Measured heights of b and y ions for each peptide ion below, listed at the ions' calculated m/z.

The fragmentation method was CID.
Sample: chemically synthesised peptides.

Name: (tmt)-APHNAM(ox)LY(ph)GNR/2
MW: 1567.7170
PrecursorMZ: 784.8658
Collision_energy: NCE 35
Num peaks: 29
289.162 2 y(2)
301.207 80 b(1)
346.183 6 y(3)
360.703 2 b(5)++
398.260 3 b(2)
434.221 2 b(6)++
460.688 1 y(7)++
490.763 3 b(7)++
517.710 4 y(8)++
535.319 22 b(3)
586.239 7 y(9)++
589.213 11 y(4)
612.278 6 b(8)++
634.766 54 y(10)++
640.788 2 b(9)++
649.362 21 b(4)
697.810 12 b(10)++
702.297 13 y(5)
720.399 29 b(5)
849.332 12 y(6)
867.434 5 b(6)
920.370 17 y(7)
980.518 7 b(7)
1034.412 24 y(8)
1171.471 14 y(9)
1223.548 6 b(8)
1268.524 100 y(10)
1280.570 4 b(9)
1394.613 11 b(10)

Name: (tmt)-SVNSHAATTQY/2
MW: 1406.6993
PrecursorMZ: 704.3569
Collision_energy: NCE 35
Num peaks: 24
310.140 14 y(2)
317.202 1 b(1)
377.706 35 b(5)++
411.187 10 y(3)
413.224 66 b(6)++
416.271 4 b(2)
439.704 4 y(8)++
448.743 87 b(7)++
499.267 53 b(8)++
512.235 8 y(4)
530.314 13 b(3)
549.791 37 b(9)++
583.272 11 y(5)
613.820 100 b(10)++
617.346 19 b(4)
654.309 8 y(6)
754.405 54 b(5)
791.368 5 y(7)
825.442 65 b(6)
878.400 5 y(8)
896.479 67 b(7)
992.443 1 y(9)
997.526 33 b(8)
1098.574 15 b(9)

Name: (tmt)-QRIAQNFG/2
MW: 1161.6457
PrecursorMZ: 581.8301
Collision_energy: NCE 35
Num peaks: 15
223.108 8 y(2)
337.151 3 y(3)
349.729 8 b(4)++
358.229 14 b(1)
413.758 28 b(5)++
465.209 2 y(4)
470.780 78 b(6)++
514.330 14 b(2)
536.246 8 y(5)
544.314 100 b(7)++
627.414 7 b(3)
698.451 12 b(4)
805.432 11 y(7)
826.510 18 b(5)
940.553 14 b(6)

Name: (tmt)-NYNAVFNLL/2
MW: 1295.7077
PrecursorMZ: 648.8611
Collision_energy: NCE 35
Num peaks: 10
245.186 7 y(2)
359.229 7 y(3)
506.297 33 y(4)
507.276 13 b(2)
605.366 13 y(5)
621.319 7 b(3)
692.357 13 b(4)
791.425 100 b(5)
938.493 27 b(6)
1052.536 33 b(7)

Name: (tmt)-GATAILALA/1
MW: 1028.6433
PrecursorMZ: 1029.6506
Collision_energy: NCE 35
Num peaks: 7
358.229 2 b(2)
459.276 7 b(3)
530.314 23 b(4)
643.398 43 b(5)
756.482 58 b(6)
827.519 100 b(7)
940.603 82 b(8)

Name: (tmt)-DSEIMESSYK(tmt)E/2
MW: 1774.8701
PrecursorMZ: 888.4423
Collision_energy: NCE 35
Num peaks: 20
345.197 18 b(1)
432.229 11 b(2)
505.318 16 y(2)
561.272 60 b(3)
608.310 1 y(8)++
668.382 16 y(3)
674.356 41 b(4)
755.414 23 y(4)
805.396 34 b(5)
814.916 100 b(10)++
842.446 60 y(5)
934.439 48 b(6)
971.488 32 y(6)
1021.471 16 b(7)
1102.529 54 y(7)
1108.503 9 b(8)
1215.613 34 y(8)
1271.566 6 b(9)
1344.655 8 y(9)
1431.688 27 y(10)

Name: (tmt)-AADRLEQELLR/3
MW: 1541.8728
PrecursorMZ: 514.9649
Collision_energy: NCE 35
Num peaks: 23
175.119 28 y(1)
288.203 8 y(2)
301.207 5 b(1)
322.190 25 b(4)++
372.244 7 b(2)
378.732 4 b(5)++
401.287 31 y(3)
443.253 65 b(6)++
487.271 64 b(3)
507.283 11 b(7)++
528.812 100 y(8)++
530.330 12 y(4)
571.804 80 b(8)++
621.844 9 y(10)++
628.346 87 b(9)++
643.372 1 b(4)
658.388 52 y(5)
684.888 99 b(10)++
787.431 15 y(6)
885.499 2 b(6)
900.515 10 y(7)
1142.600 2 b(8)
1255.684 1 b(9)